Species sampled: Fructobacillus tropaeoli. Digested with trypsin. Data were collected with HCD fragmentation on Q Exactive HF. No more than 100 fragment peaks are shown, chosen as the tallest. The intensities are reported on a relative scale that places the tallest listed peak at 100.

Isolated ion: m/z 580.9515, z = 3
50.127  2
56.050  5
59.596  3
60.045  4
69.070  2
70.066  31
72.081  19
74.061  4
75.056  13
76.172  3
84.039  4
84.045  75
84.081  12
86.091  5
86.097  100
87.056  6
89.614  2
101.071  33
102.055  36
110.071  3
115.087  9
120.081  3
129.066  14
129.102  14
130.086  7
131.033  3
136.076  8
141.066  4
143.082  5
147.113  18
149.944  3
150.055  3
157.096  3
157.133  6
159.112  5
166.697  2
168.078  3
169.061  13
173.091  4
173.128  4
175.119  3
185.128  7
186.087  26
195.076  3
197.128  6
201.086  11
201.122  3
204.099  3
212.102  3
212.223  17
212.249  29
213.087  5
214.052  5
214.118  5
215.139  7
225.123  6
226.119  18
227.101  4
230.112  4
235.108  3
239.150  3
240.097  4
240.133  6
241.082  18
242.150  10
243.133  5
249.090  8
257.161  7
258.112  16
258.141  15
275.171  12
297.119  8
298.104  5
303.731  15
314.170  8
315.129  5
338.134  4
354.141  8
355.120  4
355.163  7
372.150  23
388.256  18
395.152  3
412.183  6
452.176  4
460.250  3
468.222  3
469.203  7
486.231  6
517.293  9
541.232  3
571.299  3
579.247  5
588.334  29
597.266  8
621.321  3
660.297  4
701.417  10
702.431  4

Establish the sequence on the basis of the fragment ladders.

The precursor m/z of 580.9515 at charge 3+ translates to a neutral mass of 1739.833 Da.

From a start of water plus a proton (19.018), the y ions read from the C-terminal end:
y1 147.113: +128.095 = K
y2 275.171: +128.058 = Q
y3 388.256: +113.085 = L/I
y4 517.293: +129.037 = E
y5 588.334: +71.041 = A
y6 701.417: +113.083 = L/I
Subtract the last y ion from the whole peptide (MH+): 1039.42 = residues left unassigned

b series from the N-terminal end, starting value H+ (1.007):
b2 258.112: +257.105 = possibly A + W, or E + Q (order not shown)
b3 372.150: +114.038 = N
b4 469.203: +97.053 = P
b5 597.266: +128.063 = Q

Across the two ladders, b 597.266 to the complement of y 701.417: 443.16 = residues left unassigned

Reading, N- to C-terminus: (257.105 Da)NPQ(443.16 Da)LAELQK (unresolved stretches are given as masses). I and L are not distinguished.

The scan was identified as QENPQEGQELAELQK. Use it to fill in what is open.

QE weighs 257.101, for the gap of 257.105.
EGQE weighs 443.165, for the gap of 443.16.
Calculated mass 1739.833 Da; observed 1739.833 Da.

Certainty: 99%
Fragment matches: P immonium (70.066); y_1²⁺ (74.061); E-H2O immonium (84.045); K-NH3 immonium (84.081); L/I immonium (86.097); N immonium (87.056); a_1 (101.071); E immonium (102.055); y_1-H2O (129.102); y_1-NH3 (130.086); y_1 (147.113); a_2 (230.112); b_2-H2O (240.097); b_2-NH3 (241.082); y_2-H2O (257.161); b_2 (258.112); y_2-NH3 (258.141); y_2 (275.171); internal-QEG-H2O (297.119); internal-ELA (314.170); internal-QEG (315.129); b_3-H2O (354.141); b_3-NH3 (355.120); internal-PQE (355.163); b_3 (372.150); y_3 (388.256); internal-PQEG (412.183); b_4-NH3 (452.176); b_4 (469.203); y_4 (517.293); y_5-NH3 (571.299); b_5-H2O (579.247); y_5 (588.334); b_5 (597.266); y_6 (701.417)